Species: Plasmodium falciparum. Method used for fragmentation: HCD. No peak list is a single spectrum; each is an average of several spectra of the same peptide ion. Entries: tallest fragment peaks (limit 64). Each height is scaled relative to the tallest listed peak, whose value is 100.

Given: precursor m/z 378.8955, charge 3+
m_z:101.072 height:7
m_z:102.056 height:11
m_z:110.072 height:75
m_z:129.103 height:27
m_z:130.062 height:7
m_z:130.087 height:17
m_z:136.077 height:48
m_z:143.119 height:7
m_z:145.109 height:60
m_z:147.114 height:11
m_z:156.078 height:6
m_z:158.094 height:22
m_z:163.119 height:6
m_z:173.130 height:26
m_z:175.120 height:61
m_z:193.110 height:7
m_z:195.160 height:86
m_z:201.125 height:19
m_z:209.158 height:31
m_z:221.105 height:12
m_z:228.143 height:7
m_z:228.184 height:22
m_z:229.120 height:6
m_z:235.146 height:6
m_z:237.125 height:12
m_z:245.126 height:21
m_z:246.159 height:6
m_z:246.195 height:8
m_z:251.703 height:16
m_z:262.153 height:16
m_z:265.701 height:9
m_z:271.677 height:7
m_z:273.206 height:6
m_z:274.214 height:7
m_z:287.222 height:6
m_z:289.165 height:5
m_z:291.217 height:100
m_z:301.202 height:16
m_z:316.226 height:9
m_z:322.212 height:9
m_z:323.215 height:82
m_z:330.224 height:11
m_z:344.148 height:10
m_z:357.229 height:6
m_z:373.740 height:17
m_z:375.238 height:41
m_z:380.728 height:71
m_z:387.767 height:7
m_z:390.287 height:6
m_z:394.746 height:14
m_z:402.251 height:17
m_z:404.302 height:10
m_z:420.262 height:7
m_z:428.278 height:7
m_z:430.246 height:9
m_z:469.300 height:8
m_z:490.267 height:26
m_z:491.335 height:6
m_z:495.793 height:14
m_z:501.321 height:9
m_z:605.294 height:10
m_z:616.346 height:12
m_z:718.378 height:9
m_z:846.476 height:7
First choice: [iTRAQ4plex]-K[iTRAQ4plex]LDDISR
Est. probability: 0.99
Alternatives: n/a
Explained intensity: 39%; Bond coverage: 6 of 6; Order not shown by the fragments: none
Ions assigned: 323.215 b3^2+, 380.728 b4^2+, 175.120 y1, 145.109 tag ion, 375.238 y3, 209.158 b1^2+, 490.267 y4, 158.094 y1-NH3, 245.126 y2-NH3, 262.153 y2, 237.125 y4-NH3^2+, 344.148 int. LDD, 605.294 y5, 718.378 y6, 265.701 b2^2+, 357.229 y3-H2O